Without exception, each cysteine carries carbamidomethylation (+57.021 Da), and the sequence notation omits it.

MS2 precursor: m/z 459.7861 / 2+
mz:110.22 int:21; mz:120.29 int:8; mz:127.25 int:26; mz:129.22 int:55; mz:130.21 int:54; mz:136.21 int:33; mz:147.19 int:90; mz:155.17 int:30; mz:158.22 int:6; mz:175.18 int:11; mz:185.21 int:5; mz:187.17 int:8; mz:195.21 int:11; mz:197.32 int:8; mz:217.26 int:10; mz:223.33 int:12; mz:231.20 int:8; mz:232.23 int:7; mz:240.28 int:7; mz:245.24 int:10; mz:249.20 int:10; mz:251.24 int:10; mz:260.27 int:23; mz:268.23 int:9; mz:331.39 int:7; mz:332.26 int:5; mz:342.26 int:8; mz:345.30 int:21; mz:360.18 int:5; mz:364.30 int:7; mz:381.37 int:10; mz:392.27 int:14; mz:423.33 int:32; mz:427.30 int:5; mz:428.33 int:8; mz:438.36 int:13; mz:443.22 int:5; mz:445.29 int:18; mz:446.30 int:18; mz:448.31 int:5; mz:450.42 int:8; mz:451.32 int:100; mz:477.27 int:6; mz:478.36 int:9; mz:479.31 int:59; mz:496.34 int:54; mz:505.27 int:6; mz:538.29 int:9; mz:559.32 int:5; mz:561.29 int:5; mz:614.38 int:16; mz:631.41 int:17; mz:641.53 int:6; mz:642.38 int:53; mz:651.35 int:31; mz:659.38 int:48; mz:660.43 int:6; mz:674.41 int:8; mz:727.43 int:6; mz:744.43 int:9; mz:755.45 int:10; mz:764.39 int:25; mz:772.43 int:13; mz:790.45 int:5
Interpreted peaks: 127.25 a1; 129.22 y1-H2O; 136.21 imm Y; 147.19 y1; 155.17 b1; 240.28 a2; 251.24 b2-NH3; 260.27 y2; 268.23 b2; 364.30 b3-NH3; 381.37 b3; 423.33 y3; 478.36 b4-H2O; 479.31 b4-NH3; 496.34 b4; 538.29 y4; 631.41 a5; 641.53 b5-H2O; 642.38 b5-NH3; 651.35 y5; 659.38 b5; 660.43 b5 isotope; 755.45 b6-NH3; 764.39 y6; 772.43 b6
Putative peptide: (+26.02)-KIIDYIK (favoured, 70%); alternatively (+26.02)-KLLDYLK (outside chance, 15%)
Measured neutral mass: 917.558 Da

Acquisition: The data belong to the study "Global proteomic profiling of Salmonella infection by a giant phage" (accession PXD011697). Sample species: Salmonella phage SPN3US. The sample: material: cells; medium: M9CA medium with glucose. Proteolysis: trypsin. Acquisition was done on Orbitrap Fusion Lumos. Fragment m/z values are accurate only to about 0.5.